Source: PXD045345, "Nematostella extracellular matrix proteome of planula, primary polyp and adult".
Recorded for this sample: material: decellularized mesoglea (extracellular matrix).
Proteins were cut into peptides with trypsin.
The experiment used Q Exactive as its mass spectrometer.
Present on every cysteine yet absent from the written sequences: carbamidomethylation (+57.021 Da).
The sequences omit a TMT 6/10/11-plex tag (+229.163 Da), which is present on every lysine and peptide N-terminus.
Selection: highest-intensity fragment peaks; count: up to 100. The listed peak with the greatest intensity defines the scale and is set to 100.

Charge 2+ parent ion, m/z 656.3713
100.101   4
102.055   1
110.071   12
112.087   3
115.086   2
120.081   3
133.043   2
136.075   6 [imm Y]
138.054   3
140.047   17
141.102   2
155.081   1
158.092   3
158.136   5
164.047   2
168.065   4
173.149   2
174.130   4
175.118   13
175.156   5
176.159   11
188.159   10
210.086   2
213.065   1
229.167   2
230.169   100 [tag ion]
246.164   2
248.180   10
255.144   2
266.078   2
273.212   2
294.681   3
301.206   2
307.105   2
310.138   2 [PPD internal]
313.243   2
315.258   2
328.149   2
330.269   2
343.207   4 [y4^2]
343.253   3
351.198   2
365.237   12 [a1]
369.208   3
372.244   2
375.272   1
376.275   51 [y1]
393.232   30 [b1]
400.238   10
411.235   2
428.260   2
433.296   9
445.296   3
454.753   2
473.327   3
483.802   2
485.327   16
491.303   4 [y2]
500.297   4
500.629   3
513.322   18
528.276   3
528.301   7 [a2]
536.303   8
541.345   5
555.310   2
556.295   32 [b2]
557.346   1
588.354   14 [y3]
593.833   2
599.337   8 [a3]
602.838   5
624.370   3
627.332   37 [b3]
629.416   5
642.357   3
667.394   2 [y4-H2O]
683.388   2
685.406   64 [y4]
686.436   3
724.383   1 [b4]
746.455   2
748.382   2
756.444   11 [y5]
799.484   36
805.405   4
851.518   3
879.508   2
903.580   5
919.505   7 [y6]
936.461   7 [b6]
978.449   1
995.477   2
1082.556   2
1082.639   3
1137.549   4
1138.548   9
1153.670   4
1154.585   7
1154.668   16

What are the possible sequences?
{"YYAPPDK": "near certain, 99%"}

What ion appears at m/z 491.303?
Ion y2 is the peak at m/z 491.303: the last 2 residues (DK), charge 1+.